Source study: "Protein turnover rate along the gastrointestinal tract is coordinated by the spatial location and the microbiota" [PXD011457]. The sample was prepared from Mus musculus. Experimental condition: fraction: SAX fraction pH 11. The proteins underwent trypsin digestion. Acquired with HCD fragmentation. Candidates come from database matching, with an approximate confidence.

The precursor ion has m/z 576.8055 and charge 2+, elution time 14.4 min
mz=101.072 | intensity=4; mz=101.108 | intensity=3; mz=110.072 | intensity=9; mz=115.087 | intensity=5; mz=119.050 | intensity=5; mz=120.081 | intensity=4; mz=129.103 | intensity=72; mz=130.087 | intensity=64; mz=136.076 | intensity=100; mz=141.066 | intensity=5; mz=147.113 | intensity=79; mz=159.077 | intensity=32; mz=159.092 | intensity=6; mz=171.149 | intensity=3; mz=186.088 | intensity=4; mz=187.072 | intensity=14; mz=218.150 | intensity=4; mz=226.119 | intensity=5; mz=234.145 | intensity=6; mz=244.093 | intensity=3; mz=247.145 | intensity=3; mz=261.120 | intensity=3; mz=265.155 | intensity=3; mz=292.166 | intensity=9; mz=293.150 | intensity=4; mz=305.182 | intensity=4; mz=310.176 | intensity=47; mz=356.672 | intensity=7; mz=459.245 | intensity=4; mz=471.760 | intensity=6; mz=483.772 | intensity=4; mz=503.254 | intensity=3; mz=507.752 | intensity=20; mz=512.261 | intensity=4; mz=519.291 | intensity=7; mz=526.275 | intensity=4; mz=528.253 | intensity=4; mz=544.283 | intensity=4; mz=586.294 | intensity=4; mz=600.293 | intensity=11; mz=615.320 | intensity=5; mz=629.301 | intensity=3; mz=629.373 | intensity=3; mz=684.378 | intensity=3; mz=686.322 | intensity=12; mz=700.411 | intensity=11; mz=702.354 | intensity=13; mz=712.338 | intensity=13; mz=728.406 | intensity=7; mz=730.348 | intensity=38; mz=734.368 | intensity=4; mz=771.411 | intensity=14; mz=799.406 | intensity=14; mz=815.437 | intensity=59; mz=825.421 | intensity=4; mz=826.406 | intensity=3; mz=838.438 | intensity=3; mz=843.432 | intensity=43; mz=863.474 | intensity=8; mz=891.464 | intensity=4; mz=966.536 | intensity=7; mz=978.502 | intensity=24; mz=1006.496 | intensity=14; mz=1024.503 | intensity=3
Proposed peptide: DAGQRTTIYK
Match confidence: 99%
Chemical formula: C49H81N15O17 | Error: +2.6 ppm | Matched intensity: 76% | Bond coverage: 8 of 9 | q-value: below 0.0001 | Protein match: Proliferation-associated protein 2G4 (Pa2g4, P50580) | Neutral mass: 1151.596 Da
Assigned peaks:
Q immonium	101.072
K immonium	101.108
y1-H2O	129.103
y1-NH3	130.087
Y immonium	136.076
y1	147.113
a2	159.077
GQ internal	186.088
b2	187.072
b3	244.093
y2-H2O	292.166
y2-NH3	293.150
y2	310.176
b7-H2O++	356.672
y8++	483.772
y9++	519.291
b5	528.253
b6	629.301
a7	702.354
b7-H2O	712.338
b7	730.348
a8	815.437
b8-H2O	825.421
b8-NH3	826.406
b8	843.432
y8	966.536
a9	978.502
b9	1006.496